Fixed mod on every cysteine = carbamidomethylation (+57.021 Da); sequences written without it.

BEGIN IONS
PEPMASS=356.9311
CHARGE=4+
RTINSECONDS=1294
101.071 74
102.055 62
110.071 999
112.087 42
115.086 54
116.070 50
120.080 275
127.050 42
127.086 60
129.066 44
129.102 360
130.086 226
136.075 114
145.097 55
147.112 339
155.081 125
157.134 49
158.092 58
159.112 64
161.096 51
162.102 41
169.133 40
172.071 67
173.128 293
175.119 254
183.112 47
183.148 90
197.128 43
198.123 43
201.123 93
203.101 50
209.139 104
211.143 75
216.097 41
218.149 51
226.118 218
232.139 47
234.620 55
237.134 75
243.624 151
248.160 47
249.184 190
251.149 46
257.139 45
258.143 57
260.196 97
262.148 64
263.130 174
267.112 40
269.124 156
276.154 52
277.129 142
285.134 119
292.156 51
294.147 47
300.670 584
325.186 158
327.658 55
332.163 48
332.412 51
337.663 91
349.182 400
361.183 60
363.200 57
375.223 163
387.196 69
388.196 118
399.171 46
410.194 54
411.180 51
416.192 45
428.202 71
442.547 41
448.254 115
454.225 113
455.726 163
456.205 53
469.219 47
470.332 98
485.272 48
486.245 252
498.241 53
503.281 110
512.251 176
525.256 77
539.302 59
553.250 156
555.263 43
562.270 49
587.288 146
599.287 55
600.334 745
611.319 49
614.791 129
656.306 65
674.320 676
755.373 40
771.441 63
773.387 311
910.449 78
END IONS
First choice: VPGNFHVSTHSSR 99%
PTMs: none; Formula: C61H93N21O19; Theoretical neutral mass: 1423.6957 Da; Precursor error: -0.3 ppm; Share of listed intensity explained: 41%; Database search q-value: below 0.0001; From protein: ERGIC1 (MEDL_16667, A0A8S3QZH7); Protein's organism: Mytilus edulis; Measured neutral mass: 1423.695 Da; Order taken from the database: G3-F5
Labelled peaks:
  175.119 y1
  262.148 y2
  349.182 y3
  486.245 y4
  243.624 y4++
  587.288 y5
  294.147 y5++
  674.320 y6
  337.663 y6++
  773.387 y7
  387.196 y7++
  910.449 y8
  455.726 y8++
  614.791 y11++
  410.194 y11+++
  442.547 y12+++
  332.163 y12++++
  197.128 b2
  158.092 y1-NH3
  469.219 y4-NH3
  234.620 y4-H2O++
  656.306 y6-H2O
  755.373 y7-H2O
  169.133 a2
  269.124 internal-PGN
  416.192 internal-PGNF
  498.241 internal-NFHV
  553.250 internal-PGNFH
  110.071 imm. H
  112.087 imm. R-NH3
  120.080 imm. F
  332.412 y12++++ isotope

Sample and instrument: Organism(s): Mytilus edulis. Sample details: material: digestive gland mitochondria; extract: phosphoprotein enrichment; treatment: normoxic control. Proteins were cut into peptides with trypsin. Mass spectrometer: Q Exactive.